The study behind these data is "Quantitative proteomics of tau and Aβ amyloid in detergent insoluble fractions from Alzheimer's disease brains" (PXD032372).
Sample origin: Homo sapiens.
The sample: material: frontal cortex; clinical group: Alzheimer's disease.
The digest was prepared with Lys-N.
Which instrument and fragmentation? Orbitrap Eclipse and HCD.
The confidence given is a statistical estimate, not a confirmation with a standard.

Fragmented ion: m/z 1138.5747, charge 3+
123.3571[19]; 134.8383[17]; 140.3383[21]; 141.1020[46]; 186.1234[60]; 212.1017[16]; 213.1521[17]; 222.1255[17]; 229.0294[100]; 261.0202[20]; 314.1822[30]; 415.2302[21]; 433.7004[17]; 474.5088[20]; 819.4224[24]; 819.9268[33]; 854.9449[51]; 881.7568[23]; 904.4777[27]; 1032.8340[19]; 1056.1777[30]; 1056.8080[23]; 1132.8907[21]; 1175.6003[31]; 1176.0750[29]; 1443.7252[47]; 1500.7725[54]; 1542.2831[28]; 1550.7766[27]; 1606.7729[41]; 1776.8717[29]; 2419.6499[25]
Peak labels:
b1	186.1234
b2	314.1822
b3	415.2302
b15++	819.4224
b15++ 13C	819.9268
b16++	854.9449
b17++	904.4777
parent-NH3+++	1132.8907
y28++	1443.7252
b14	1500.7725
y30++	1550.7766
y15	1606.7729
y17	1776.8717
Plausible peptides: {"(+57.02)-KQTIGNSC(+57.02)GTIGLIHAVANNQDKLGFEDGSVL": "outside chance", "K(+57.02)QTIGNSC(+57.02)GTIGLIHAVANNQDKLGFEDGSVL": "outside chance"}
Too few site-determining ions to place the modification firmly.
Observed mass: 3412.702 Da